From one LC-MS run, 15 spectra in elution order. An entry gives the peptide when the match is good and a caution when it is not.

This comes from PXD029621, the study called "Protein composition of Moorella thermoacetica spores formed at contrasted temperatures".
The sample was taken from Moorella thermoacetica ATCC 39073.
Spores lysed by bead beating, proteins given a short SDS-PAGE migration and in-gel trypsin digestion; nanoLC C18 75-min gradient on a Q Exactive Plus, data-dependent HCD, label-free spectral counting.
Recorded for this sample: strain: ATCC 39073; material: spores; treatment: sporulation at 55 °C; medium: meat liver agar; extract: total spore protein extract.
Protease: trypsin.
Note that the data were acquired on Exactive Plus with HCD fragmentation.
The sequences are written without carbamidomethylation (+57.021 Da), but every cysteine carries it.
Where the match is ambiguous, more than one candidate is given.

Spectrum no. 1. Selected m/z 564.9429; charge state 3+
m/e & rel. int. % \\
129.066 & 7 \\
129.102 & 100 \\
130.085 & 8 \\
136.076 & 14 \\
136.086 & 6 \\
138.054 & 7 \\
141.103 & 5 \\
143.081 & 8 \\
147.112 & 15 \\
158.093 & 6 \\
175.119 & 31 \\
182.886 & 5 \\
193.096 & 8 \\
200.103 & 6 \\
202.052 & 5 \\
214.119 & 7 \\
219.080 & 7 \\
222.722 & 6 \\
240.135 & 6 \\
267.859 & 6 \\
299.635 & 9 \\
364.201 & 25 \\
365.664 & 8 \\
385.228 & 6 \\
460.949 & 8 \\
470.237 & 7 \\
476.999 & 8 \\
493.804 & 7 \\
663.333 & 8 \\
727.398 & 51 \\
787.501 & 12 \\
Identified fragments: no ion series assigned
Likeliest peptide: no confident match

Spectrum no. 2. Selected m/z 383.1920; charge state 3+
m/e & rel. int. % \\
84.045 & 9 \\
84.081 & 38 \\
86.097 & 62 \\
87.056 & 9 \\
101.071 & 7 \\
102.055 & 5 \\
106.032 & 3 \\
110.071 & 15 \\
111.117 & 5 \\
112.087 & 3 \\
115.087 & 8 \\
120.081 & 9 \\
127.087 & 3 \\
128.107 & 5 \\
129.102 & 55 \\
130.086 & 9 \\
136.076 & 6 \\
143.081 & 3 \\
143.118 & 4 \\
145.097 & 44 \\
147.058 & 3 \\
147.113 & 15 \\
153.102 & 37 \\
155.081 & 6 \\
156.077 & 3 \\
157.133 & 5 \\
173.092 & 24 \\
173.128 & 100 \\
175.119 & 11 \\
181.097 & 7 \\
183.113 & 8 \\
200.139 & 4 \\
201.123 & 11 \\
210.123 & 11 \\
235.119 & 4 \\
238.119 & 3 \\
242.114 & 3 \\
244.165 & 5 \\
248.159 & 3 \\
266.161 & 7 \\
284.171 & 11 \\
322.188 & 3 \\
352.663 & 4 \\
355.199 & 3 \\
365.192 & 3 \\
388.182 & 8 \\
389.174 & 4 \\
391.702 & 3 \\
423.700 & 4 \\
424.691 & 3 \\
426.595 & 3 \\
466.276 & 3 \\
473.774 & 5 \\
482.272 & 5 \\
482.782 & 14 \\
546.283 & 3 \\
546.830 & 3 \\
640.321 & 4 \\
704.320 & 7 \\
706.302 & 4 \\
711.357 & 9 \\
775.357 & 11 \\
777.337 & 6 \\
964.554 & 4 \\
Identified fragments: no ion series assigned
Likeliest peptide: no peptide assigned

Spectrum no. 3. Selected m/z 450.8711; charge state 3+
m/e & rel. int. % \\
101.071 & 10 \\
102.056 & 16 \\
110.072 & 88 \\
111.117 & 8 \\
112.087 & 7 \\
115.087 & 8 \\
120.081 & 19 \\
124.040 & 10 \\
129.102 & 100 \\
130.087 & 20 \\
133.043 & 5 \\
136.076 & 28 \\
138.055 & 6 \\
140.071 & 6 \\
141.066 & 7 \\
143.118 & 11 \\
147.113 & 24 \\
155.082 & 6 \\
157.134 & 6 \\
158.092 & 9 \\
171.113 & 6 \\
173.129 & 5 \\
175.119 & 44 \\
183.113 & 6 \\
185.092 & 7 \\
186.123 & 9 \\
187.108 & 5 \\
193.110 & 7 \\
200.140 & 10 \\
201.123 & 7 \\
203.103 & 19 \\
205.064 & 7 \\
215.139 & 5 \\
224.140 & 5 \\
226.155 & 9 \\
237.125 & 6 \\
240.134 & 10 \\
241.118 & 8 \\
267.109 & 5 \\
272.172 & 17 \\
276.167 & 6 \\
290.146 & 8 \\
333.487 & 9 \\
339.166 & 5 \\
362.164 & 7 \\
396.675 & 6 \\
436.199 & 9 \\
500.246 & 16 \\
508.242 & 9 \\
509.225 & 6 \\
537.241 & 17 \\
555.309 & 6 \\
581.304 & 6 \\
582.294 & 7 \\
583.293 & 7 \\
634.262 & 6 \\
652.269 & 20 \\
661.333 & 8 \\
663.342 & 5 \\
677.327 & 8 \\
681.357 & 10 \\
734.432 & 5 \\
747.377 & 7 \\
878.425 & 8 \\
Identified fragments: no ion series assigned
Likeliest peptide: no reliable match

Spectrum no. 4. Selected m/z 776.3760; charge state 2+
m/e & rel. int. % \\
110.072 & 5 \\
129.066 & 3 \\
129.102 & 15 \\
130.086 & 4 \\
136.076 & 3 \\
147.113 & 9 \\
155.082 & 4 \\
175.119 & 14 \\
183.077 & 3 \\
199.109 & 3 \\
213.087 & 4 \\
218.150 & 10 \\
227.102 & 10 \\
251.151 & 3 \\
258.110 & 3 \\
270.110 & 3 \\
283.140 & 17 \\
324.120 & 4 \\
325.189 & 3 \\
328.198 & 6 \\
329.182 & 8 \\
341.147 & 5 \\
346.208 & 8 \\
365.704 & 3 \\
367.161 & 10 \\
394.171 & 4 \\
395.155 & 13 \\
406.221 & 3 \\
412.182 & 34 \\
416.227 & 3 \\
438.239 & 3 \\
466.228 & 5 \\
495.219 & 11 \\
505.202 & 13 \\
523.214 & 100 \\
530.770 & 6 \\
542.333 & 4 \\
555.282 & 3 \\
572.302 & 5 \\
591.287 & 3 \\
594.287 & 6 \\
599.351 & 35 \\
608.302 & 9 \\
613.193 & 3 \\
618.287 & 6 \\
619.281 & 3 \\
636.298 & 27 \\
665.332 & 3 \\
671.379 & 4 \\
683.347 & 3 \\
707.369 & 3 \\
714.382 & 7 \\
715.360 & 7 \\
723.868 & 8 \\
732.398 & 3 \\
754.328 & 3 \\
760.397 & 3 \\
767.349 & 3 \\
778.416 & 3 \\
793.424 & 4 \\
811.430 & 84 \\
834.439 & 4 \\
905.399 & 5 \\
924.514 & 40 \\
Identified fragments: no ion series assigned
Likeliest peptide: unidentified

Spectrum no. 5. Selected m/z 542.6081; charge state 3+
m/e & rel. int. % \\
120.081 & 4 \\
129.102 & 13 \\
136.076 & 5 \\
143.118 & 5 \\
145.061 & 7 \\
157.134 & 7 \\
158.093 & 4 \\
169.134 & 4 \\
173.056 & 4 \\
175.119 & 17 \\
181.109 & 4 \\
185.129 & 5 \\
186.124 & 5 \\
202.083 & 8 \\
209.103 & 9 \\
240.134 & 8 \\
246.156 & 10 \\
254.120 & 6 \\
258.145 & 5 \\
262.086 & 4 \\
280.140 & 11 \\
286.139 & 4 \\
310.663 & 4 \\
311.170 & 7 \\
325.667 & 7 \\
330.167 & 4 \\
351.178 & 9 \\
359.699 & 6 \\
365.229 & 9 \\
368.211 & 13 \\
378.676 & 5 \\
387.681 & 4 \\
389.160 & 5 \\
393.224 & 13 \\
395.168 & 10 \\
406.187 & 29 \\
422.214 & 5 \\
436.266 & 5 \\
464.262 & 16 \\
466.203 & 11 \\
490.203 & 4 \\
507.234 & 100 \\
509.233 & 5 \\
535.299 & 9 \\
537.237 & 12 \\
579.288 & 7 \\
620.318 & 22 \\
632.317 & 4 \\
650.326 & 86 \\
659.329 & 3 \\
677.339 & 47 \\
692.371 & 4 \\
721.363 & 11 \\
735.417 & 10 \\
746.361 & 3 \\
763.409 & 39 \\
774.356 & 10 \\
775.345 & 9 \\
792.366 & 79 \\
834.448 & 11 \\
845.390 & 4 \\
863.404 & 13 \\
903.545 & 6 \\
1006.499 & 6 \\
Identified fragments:
507.234	y4
650.326	b7
677.339	y6
763.409	b8
406.187	y3
620.318	y5
175.119	y1
464.262	b5
393.224	b4
834.448	b9
280.140	int(AAH)
246.156	y2
395.168	int(HAAD)
774.356	y7-NH3
735.417	a8
535.299	b6
209.103	int(AH)
351.178	int(AAHA)
365.229	a4
157.134	a2
325.667	b7++
254.120	y4++
185.129	b2
389.160	y3-NH3
436.266	a5
387.681	y7-NH3++
310.663	y5++
330.167	y6-H2O++
845.390	y8-NH3
490.203	y4-NH3
632.317	b7-H2O
262.086	int(TC)
181.109	int(AH-CO)
158.093	y1-NH3
659.329	y6-H2O
Likeliest peptide: IAAHAADLANGLTCAR selected as M+1
How sure: high
Monoisotopic mass: 1623.8151 Da
Matched intensity: 66%

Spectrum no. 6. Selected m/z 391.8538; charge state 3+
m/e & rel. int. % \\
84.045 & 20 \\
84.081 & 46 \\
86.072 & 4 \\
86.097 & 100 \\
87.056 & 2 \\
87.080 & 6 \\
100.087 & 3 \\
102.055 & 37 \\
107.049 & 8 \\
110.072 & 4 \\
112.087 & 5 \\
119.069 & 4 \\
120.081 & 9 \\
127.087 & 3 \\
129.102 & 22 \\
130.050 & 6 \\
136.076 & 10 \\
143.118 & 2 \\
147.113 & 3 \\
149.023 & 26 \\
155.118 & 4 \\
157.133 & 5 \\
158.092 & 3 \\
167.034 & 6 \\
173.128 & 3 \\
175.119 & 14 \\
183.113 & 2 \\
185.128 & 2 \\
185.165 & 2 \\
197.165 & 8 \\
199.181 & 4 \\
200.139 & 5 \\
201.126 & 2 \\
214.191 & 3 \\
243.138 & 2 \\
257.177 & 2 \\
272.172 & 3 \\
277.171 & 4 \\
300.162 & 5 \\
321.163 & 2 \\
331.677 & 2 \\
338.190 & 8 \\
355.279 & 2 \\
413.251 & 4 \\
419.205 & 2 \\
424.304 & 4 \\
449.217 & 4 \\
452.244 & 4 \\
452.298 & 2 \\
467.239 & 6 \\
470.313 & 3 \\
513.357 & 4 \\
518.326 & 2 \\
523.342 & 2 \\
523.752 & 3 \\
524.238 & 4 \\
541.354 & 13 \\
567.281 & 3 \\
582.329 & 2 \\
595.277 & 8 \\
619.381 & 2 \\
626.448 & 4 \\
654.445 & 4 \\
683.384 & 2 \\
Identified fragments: no ion series assigned
Likeliest peptide: no confident match

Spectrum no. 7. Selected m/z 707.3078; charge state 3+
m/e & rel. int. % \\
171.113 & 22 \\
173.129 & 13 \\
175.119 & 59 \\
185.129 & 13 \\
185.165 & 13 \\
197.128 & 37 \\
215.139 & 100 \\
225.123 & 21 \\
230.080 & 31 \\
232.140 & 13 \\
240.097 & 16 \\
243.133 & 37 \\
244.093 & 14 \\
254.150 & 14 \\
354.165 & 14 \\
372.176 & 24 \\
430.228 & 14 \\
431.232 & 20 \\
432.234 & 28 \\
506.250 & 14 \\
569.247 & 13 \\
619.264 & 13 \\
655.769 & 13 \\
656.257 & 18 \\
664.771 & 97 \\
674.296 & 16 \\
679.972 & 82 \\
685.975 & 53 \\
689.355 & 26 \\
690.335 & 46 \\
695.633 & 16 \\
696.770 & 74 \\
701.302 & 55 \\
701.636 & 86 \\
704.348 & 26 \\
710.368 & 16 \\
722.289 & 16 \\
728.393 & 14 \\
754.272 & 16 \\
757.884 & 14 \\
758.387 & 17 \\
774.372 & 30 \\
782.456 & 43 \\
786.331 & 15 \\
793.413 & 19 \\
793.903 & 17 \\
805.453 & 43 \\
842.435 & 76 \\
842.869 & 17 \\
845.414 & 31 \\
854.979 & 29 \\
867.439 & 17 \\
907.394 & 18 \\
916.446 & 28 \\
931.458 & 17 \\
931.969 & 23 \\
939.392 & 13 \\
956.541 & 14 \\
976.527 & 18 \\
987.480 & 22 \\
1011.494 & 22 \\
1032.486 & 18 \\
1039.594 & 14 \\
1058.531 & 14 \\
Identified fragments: no ion series assigned
Likeliest peptide: not identified

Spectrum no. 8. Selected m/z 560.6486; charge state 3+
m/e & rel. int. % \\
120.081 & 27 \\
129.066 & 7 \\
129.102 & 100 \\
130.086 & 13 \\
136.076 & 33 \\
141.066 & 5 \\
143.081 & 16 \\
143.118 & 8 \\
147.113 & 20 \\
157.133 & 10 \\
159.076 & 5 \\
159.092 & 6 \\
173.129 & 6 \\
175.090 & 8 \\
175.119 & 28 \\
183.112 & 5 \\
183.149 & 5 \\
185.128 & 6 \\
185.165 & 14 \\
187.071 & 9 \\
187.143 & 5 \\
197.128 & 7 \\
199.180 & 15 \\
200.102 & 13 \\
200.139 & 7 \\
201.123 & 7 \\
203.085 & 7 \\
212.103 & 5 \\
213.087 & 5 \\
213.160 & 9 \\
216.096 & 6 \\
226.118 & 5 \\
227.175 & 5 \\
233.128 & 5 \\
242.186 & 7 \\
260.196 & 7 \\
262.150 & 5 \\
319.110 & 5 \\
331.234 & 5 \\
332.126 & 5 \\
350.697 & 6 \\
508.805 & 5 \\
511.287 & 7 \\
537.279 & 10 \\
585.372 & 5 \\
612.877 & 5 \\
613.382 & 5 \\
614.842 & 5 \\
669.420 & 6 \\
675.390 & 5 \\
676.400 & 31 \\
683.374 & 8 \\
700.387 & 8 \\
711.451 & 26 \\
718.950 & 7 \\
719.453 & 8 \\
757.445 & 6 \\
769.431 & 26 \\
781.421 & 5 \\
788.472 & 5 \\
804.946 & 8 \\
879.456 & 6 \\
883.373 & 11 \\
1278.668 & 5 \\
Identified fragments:
129.102	y1-H2O
676.400	y12++
769.431	y14++
147.113	y1
143.081	b2
130.086	y1-NH3
200.102	b3
804.946	y15++
242.186	y2-H2O
260.196	y2
757.445	y7
331.234	y3
Likeliest peptide: AAGEPIRVEPSLEALK
How sure: very high
Monoisotopic mass: 1678.9254 Da
Matched intensity: 37%

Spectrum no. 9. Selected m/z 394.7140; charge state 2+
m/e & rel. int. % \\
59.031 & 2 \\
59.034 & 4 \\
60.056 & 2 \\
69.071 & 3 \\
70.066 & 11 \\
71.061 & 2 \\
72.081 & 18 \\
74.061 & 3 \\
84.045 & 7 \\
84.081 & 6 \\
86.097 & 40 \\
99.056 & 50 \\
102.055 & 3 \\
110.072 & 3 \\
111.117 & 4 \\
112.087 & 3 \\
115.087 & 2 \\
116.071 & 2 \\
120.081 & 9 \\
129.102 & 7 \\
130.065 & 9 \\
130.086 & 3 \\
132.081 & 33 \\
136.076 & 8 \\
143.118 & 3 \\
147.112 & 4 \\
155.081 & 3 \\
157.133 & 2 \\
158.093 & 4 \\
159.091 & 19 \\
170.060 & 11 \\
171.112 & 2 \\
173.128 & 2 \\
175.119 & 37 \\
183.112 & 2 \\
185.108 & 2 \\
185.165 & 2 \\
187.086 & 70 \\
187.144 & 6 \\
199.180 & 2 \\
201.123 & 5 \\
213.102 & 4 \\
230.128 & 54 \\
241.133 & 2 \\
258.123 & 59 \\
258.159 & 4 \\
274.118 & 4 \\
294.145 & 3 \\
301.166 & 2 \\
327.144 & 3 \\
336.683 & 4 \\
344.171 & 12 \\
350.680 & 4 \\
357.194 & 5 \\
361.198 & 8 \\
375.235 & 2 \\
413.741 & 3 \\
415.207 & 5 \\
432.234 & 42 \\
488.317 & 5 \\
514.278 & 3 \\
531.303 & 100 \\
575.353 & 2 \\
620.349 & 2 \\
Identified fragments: no ion series assigned
Likeliest peptide: not identified

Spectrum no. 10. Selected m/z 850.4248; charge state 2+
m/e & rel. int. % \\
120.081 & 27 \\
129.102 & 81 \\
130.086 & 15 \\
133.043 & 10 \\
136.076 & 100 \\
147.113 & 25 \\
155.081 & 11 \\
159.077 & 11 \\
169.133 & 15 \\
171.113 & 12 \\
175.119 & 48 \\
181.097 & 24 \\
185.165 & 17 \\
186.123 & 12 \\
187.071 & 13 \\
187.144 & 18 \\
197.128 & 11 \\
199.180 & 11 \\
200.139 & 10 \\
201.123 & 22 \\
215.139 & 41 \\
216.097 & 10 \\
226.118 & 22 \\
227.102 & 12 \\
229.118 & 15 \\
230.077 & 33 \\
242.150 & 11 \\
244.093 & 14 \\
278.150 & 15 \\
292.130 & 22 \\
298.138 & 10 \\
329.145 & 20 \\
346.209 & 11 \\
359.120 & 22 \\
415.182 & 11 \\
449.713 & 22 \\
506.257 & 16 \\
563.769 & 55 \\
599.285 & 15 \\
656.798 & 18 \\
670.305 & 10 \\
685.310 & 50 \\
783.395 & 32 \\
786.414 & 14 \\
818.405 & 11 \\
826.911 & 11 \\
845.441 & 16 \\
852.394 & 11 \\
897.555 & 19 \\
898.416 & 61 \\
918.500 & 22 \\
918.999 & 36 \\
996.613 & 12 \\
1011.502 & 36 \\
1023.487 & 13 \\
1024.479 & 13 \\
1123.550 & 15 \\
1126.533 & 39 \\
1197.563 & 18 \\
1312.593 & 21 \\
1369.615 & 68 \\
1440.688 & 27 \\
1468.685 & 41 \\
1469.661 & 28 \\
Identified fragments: no ion series assigned
Likeliest peptide: not identified

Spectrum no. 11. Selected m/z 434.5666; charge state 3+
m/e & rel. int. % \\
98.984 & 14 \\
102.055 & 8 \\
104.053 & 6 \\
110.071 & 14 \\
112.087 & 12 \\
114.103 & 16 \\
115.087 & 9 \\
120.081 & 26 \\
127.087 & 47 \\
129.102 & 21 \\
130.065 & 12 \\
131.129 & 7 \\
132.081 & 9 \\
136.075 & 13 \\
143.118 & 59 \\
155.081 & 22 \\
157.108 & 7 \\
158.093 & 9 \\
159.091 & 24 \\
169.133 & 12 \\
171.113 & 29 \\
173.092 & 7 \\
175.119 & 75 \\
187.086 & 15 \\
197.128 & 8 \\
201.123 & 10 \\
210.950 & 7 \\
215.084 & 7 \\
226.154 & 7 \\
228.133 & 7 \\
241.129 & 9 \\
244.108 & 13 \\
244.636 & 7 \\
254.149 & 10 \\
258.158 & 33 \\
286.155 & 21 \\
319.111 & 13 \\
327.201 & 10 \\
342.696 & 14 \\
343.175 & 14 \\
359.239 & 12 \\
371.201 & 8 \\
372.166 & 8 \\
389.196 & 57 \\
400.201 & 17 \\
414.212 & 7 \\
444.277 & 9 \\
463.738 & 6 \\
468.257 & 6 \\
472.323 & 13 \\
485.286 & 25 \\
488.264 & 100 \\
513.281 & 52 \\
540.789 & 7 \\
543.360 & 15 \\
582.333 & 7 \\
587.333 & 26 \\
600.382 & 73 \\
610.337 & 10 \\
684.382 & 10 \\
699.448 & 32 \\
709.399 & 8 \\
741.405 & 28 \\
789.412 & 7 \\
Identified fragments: no ion series assigned
Likeliest peptide: no confident match

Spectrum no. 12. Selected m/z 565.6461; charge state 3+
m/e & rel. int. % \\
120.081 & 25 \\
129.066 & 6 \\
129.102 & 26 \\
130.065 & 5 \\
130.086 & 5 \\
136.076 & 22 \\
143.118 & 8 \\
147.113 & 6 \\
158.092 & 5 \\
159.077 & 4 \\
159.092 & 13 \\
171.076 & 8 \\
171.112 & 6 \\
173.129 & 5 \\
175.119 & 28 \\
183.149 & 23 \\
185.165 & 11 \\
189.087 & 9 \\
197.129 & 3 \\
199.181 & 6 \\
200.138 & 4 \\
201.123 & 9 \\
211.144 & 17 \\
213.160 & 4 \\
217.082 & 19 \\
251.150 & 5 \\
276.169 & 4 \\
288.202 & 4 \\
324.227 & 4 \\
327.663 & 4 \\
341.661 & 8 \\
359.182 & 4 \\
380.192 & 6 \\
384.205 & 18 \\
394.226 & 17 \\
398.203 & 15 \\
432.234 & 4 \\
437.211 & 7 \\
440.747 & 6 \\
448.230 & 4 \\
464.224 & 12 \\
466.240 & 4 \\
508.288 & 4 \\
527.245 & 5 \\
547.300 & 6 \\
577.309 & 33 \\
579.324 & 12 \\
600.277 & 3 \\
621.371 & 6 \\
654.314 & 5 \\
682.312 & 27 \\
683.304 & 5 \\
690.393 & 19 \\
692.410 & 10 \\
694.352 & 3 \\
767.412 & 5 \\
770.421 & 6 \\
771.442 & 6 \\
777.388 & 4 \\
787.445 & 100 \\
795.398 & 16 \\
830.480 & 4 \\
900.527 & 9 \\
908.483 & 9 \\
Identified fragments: no ion series assigned
Likeliest peptide: not identified

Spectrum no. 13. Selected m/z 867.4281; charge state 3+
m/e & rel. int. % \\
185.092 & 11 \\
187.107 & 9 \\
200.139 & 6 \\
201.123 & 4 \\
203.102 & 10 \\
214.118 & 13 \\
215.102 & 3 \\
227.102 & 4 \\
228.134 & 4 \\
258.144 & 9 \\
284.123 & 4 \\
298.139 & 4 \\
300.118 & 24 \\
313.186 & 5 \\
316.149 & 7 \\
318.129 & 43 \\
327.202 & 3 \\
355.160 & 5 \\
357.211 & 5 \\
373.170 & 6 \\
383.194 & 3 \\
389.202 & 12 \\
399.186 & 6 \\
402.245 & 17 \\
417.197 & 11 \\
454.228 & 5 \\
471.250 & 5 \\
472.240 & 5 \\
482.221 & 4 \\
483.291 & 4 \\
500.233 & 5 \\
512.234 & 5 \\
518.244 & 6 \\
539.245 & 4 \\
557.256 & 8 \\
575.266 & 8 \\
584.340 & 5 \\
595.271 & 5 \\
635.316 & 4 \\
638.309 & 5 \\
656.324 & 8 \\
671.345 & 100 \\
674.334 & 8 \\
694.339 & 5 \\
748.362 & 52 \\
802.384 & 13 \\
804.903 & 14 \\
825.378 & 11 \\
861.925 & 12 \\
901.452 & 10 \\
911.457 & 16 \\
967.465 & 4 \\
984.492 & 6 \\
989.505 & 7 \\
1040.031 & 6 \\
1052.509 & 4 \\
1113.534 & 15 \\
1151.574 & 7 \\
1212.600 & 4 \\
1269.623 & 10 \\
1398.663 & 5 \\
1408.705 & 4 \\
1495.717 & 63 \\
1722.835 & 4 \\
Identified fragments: no ion series assigned
Likeliest peptide: not identified

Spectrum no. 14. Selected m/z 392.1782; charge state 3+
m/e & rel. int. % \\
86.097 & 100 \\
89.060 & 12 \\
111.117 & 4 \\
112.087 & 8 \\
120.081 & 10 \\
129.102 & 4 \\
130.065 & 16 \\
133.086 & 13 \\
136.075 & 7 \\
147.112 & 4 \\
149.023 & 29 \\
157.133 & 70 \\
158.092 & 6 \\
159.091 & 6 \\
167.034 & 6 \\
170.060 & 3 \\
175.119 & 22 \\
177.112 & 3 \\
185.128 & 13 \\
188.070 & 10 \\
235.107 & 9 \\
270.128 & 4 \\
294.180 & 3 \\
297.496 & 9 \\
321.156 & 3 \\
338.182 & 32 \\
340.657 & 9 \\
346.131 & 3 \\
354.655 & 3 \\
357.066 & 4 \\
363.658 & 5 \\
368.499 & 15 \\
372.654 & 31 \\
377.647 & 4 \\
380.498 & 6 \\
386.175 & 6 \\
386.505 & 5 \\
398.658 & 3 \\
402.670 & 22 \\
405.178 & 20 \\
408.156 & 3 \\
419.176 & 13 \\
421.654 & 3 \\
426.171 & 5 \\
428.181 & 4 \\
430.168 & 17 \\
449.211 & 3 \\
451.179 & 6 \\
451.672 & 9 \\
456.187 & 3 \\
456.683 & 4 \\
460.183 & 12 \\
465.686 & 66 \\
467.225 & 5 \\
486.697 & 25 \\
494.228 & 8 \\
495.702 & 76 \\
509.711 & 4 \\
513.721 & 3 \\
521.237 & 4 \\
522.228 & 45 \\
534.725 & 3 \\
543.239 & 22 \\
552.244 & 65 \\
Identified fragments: no ion series assigned
Likeliest peptide: no peptide assigned

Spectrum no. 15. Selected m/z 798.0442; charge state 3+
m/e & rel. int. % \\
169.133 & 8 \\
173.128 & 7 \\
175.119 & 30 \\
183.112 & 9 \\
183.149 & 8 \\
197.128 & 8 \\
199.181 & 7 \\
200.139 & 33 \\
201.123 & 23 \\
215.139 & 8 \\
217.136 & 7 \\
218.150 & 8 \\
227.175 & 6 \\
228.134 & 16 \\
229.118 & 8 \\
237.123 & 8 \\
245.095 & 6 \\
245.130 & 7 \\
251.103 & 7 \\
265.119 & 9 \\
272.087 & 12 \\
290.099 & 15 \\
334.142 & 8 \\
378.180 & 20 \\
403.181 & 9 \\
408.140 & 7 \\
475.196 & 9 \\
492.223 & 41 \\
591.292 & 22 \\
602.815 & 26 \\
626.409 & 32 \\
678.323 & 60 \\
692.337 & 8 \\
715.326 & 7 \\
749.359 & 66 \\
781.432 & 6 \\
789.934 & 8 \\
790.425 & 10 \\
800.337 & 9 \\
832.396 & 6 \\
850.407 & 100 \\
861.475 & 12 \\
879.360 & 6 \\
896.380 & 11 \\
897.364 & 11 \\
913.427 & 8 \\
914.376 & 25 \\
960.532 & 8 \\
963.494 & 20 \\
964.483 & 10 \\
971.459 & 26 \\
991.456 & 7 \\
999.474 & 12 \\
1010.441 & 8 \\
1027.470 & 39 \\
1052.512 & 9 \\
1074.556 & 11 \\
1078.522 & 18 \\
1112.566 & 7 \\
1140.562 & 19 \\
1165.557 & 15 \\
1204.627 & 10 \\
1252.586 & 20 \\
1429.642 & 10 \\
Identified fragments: no ion series assigned
Likeliest peptide: not identified